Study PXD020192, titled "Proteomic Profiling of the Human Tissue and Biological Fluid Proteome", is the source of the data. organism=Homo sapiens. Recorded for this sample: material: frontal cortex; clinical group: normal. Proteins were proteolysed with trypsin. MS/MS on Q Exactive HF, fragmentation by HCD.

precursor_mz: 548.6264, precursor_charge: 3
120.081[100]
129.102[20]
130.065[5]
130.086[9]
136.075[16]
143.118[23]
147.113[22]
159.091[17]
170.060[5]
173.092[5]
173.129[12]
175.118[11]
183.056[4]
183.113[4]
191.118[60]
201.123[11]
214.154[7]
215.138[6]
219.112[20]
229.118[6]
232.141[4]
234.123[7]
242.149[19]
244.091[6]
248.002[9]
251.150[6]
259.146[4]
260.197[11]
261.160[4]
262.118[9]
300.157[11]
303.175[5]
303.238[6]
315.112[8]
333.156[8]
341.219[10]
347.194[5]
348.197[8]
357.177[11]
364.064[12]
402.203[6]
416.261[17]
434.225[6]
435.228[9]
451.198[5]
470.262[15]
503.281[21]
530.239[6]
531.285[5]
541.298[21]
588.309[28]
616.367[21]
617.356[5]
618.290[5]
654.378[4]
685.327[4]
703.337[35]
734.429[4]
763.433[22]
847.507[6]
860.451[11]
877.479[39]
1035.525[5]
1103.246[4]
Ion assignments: 175.118 y1, 232.141 y2, 303.175 y3, 416.261 y4, 531.285 y5, 588.309 y6, 703.337 y7, 242.149 b2, 341.219 b3, 470.262 b4, 541.298 b5, 654.378 b6, 685.327 y7-H2O, 143.118 a1, 214.154 a2, 300.157 int AVE, 357.177 int GDLA
Proposed sequence: [+57.0215]-LAVEALSSLDGDLAGR
Chance of being right: 70%
Neutral mass: 1642.857 Da